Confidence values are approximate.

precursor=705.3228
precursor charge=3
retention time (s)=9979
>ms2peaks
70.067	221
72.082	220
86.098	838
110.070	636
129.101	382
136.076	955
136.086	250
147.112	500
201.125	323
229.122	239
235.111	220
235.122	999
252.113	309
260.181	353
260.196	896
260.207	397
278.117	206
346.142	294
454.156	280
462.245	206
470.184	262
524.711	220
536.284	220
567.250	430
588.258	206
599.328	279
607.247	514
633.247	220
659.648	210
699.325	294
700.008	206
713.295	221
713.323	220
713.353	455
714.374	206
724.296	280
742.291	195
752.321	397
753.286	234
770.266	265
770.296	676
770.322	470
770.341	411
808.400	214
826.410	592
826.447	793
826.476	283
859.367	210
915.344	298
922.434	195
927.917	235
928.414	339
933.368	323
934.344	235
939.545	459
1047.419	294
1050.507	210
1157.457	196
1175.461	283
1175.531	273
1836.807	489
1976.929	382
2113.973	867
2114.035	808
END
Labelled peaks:
ion	m/z
b2	235.122
immonium Y	136.076
y2	260.196
parent	2113.973
immonium L/I	86.098
y7	826.447
immonium H	110.070
b5	607.247
y1	147.112
b15-H2O	1836.807
b6	770.322
y8	939.545
y6	713.353
b6-H2O	752.321
y16	1976.929
y1-H2O	129.101
b15++ isotope	928.414
int DL-CO	201.125
b7	933.368
int NH	252.113
b7-H2O	915.344
b3-H2O	346.142
parent-H2O+++	699.325
b8	1047.419
b9	1175.461
y5	599.328
int PENE	470.184
int DL	229.122
b15++	927.917
b6-NH3	753.286
immonium P	70.067
int PENEY	633.247
y7-H2O	808.400
y16+++	659.648
int YN	278.117
y4	462.245
b9++	588.258
b9-H2O	1157.457
Interpretation: HPENEYYNQLINHSDLK, uncertain, 40%; or HPENEYYNQLINHSDIK, uncertain, 40%; or HPENEYYNQLLNHSDLK, outside chance, 20%
I/L variants: identical fragment masses.
Neutral mass: 2112.947 Da

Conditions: Sample details: organism: Lactobacillus reuteri; strain: ATCC 23272; material: cell pellet; time: 60 h growth; medium: MRS broth, anaerobic. Digestion of the proteins employed trypsin. Instrument used: TripleTOF 5600.